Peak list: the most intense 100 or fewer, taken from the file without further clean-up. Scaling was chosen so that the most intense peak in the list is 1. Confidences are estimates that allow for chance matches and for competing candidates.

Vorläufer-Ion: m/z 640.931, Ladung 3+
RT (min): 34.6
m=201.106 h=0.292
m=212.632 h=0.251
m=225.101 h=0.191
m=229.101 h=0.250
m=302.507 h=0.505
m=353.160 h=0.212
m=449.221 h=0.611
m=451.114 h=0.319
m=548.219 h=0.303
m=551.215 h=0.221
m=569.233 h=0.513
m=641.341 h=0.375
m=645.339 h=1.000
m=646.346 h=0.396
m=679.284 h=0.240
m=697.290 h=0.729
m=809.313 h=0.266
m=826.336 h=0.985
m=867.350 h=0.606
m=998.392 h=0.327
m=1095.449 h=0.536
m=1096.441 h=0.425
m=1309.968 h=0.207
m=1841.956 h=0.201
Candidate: HSQTDQEPMC[+119.0041]PVGMNK (90%)
Formula: C75H121N23O28S4 | Intensity explained: 80% | Neutral mass: 1919.771 Da | Order not fixed by the main ion series: H1-S2, T4-D5, P11-V12, G13-K16
Assignments: 201.106 (int. PM-CO) | 225.101 (b2) | 229.101 (int. PM) | 353.160 (b3) | 449.221 (y4) | 451.114 (int. PMC[+119.0041]) | 548.219 (y9 2+) | 551.215 (b5-H2O) | 569.233 (b5) | 645.339 (y6) | 646.346 (y6 isotope) | 679.284 (b6-H2O) | 697.290 (b6) | 809.313 (b7-NH3) | 826.336 (b7) | 867.350 (y7) | 998.392 (y8) | 1095.449 (y9)

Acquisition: The sample under study is from Homo sapiens. The sample: method: label-free LC-MS/MS, Q Exactive HF-X. Protease: trypsin. Fragmentation type: HCD.